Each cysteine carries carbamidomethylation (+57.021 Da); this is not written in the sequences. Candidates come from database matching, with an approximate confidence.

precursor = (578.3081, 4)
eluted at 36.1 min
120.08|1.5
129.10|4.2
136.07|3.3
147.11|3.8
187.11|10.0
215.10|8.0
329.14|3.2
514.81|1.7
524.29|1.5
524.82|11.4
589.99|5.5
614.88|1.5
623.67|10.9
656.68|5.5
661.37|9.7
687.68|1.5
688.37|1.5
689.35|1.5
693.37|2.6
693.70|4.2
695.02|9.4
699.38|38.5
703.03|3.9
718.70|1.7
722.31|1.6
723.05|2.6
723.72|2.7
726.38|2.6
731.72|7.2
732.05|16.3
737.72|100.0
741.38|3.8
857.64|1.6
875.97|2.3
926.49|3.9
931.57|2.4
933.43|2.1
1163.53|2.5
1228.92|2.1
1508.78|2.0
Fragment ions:
ion	m/z
y1	147.11
y8++	524.82
y14+++	589.99
y15+++	623.67
y16+++	661.37
y17+++	699.38
y18+++	737.72
b2	215.10
b3	329.14
y1-H2O	129.10
y14-NH3++	875.97
y15-NH3++	926.49
a2	187.11
immonium F	120.08
immonium Y	136.07
Plausible peptides:
#1 VDNLTYRTSPDTLRRVFEK, probable
Modifications: none; Molecular formula: C101H164N30O32; Monoisotopic mass: 2309.2128 Da; Error: -4.1 ppm; Intensity explained: 72%; Backbone bonds with an ion: 7 of 18; Protein match: Serine/arginine-rich splicing factor 2 (SRSF2, Q01130); Organism: Homo sapiens; Precursor neutral mass: 2309.203 Da; Order not fixed by the main ion series: Y6-D11, T12-E18

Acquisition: Sample origin: Homo sapiens. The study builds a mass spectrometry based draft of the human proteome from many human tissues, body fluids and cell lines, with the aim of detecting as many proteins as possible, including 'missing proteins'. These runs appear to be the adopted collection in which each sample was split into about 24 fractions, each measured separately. The proteins had been digested by trypsin. Fragment ions were generated by HCD.